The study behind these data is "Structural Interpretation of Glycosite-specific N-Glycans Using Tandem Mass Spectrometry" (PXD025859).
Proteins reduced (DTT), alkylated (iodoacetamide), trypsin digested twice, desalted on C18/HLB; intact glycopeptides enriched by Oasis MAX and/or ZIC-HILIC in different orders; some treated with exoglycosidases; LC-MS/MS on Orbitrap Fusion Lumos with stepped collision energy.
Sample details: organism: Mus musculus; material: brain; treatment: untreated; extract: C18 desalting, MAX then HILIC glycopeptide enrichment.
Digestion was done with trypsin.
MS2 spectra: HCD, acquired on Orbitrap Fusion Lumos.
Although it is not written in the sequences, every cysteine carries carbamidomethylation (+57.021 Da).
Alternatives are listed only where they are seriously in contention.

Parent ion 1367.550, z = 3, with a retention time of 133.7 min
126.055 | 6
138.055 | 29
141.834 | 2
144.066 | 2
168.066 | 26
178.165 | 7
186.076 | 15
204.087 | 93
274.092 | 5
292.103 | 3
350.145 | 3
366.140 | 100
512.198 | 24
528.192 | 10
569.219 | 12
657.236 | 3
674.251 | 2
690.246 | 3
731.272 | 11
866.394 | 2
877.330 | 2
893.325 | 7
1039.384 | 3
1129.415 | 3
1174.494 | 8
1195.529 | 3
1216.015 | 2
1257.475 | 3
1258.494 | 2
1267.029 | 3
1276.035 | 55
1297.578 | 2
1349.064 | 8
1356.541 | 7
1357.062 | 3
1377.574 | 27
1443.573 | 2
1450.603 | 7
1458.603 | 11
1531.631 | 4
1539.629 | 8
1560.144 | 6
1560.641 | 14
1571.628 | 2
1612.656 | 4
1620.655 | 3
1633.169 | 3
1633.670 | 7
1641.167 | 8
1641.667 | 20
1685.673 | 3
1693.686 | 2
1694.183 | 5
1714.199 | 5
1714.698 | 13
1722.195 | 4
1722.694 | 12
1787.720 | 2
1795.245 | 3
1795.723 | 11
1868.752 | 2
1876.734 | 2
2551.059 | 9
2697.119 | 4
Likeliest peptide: DEGDYFCELQVSGANPMSSNK carrying about 1753 Da of N-glycan of unsettled composition
How sure: 0.90
Measured neutral mass: 4099.628 Da
Assignments:
126.055 | 6 (unknown)
138.055 | 29 (ox HexNAc fragment)
141.834 | 2 (unknown)
144.066 | 2 (ox HexNAc fragment)
168.066 | 26 (ox HexNAc-2H2O)
178.165 | 7 (unknown)
186.076 | 15 (ox HexNAc-H2O)
204.087 | 93 (ox HexNAc)
274.092 | 5 (unknown)
292.103 | 3 (unknown)
350.145 | 3 (unknown)
366.140 | 100 (ox HexHexNAc)
512.198 | 24 (ox HexHexNAcFuc)
528.192 | 10 (ox Hex2HexNAc)
569.219 | 12 (unknown)
657.236 | 3 (unknown)
674.251 | 2 (unknown)
690.246 | 3 (unknown)
731.272 | 11 (unknown)
866.394 | 2 (unknown)
877.330 | 2 (unknown)
893.325 | 7 (unknown)
1039.384 | 3 (unknown)
1129.415 | 3 (b9)
1174.494 | 8 (Y0^2)
1195.529 | 3 (unknown)
1216.015 | 2 (unknown)
1257.475 | 3 (b10)
1258.494 | 2 (unknown)
1267.029 | 3 (unknown)
1276.035 | 55 (Y1^2)
1297.578 | 2 (unknown)
1349.064 | 8 (Y1+Fuc^2)
1356.541 | 7 (b11)
1357.062 | 3 (unknown)
1377.574 | 27 (Y2^2)
1443.573 | 2 (b12)
1450.603 | 7 (Y2+Fuc^2)
1458.603 | 11 (Y3^2)
1531.631 | 4 (unknown)
1539.629 | 8 (Y4^2)
1560.144 | 6 (unknown)
1560.641 | 14 (unknown)
1571.628 | 2 (b14)
1612.656 | 4 (unknown)
1620.655 | 3 (Y5^2)
1633.169 | 3 (unknown)
1633.670 | 7 (unknown)
1641.167 | 8 (unknown)
1641.667 | 20 (unknown)
1685.673 | 3 (b15)
1693.686 | 2 (unknown)
1694.183 | 5 (unknown)
1714.199 | 5 (unknown)
1714.698 | 13 (unknown)
1722.195 | 4 (unknown)
1722.694 | 12 (unknown)
1787.720 | 2 (unknown)
1795.245 | 3 (unknown)
1795.723 | 11 (unknown)
1868.752 | 2 (unknown)
1876.734 | 2 (unknown)
2551.059 | 9 (Y1)
2697.119 | 4 (Y1+Fuc)